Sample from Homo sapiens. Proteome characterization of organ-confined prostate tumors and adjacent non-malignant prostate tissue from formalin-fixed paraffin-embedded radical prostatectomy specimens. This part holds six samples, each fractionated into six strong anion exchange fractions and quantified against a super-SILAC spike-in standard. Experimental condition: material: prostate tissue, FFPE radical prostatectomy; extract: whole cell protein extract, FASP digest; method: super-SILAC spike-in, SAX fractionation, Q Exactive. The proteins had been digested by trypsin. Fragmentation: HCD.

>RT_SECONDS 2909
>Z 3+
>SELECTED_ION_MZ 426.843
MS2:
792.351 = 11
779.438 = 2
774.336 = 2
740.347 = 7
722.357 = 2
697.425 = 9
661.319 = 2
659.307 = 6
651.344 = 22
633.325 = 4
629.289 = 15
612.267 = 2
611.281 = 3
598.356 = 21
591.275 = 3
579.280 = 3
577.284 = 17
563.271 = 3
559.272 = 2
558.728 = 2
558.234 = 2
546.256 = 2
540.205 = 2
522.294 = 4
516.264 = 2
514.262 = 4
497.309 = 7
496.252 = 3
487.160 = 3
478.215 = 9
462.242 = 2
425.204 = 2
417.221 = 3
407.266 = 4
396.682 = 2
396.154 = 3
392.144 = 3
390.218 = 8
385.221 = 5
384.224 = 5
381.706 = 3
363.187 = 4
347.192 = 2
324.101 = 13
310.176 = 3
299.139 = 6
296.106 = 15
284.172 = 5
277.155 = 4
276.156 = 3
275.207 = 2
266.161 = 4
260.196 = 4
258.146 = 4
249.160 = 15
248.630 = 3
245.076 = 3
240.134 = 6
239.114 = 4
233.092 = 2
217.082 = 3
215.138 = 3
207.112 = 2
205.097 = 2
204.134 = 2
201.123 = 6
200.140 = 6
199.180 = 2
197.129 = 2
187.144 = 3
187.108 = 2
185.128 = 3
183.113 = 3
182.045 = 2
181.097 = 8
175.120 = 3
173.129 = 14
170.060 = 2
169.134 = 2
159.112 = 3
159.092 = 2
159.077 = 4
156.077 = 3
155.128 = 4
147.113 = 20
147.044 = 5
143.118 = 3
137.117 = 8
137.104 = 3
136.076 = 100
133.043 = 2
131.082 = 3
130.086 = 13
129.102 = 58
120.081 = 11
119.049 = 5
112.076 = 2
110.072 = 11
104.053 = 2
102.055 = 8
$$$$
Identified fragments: 136.076 (imm. Y) | 129.102 (y1-H2O) | 147.113 (y1) | 629.289 (y5) | 296.106 (a2) | 324.101 (b2) | 130.086 (y1-NH3) | 110.072 (imm. H) | 792.351 (y6) | 478.215 (y7++) | 102.055 (imm. E) | 385.221 (y3) | 284.172 (y2) | 514.262 (y4) | 266.161 (y2-H2O) | 248.630 (y4-H2O++) | 487.160 (b3) | 611.281 (y5-H2O) | 496.252 (y4-H2O) | 133.043 (imm. C(cam)) | 396.682 (y6++) | 774.336 (y6-H2O) | 612.267 (y5-NH3)
Peptide: YC[+57.0215]YYN[+0.9840]ETHK, 99%
Calculated monoisotopic mass: 1277.5023 Da; Intensity explained: 47%; Cleavages seen: 7 of 8; From protein: RNA cytidine acetyltransferase (NAT10, Q9H0A0); Residues: 104-112; Taxon: Homo sapiens; Precursor neutral mass: 1277.507 Da